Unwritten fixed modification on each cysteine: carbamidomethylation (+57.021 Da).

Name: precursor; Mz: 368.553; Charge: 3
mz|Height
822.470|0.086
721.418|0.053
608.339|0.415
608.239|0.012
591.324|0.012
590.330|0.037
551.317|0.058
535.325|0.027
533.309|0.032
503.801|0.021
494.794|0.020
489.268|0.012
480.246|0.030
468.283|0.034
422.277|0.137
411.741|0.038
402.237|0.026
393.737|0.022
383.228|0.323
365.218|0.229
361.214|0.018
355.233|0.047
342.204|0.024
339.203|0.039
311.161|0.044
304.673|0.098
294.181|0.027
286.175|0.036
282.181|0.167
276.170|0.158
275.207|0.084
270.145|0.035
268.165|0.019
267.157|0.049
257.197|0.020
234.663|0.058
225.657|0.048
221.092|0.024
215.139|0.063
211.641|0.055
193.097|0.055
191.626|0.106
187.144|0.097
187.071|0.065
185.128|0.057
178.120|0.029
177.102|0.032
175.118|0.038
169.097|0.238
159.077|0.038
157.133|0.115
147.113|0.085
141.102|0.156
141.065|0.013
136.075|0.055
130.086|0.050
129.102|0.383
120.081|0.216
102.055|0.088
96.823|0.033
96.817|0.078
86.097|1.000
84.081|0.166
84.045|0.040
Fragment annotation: 147.113: y1; 275.207: y2; 422.277: y3; 211.641: y3^2+; 551.317: y4; 608.339: y5; 304.673: y5^2+; 721.418: y6; 361.214: y6^2+; 822.470: y7; 411.741: y7^2+; 468.283: y8^2+; 503.801: y9^2+; 169.097: b2; 282.181: b3; 383.228: b4; 129.102: y1-H2O; 130.086: y1-NH3; 257.197: y2-H2O; 533.309: y4-H2O; 267.157: y4-H2O^2+; 590.330: y5-H2O; 494.794: y9-H2O^2+; 365.218: b4-H2O; 535.325: b6-H2O; 141.102: a2; 355.233: a4; 157.133: int AL-CO; 159.077: int GE-CO; 185.128: int AL; 187.071: int GE; 187.144: int LT-CO; 215.139: int LT; 268.165: int ALT-H2O; 276.170: int FK; 286.175: int ALT; 84.045: imm(E-H2O); 84.081: imm(K-NH3); 86.097: imm(L/I); 102.055: imm(E); 120.081: imm(F)
Sequence: PALTIGEFKK (very high, 99%)
PTMs: none
Formula: C52H86N12O14
Backbone bonds with an ion: 9 of 9
Order taken from the database: none

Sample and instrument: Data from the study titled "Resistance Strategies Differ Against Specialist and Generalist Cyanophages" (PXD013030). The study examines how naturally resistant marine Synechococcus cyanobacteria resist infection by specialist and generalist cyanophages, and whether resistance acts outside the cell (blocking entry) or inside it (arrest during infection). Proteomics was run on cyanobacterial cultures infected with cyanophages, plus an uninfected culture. The sample: organism: Synechococcus; treatment: uninfected. Digestion: trypsin. Acquired on Q Exactive with HCD.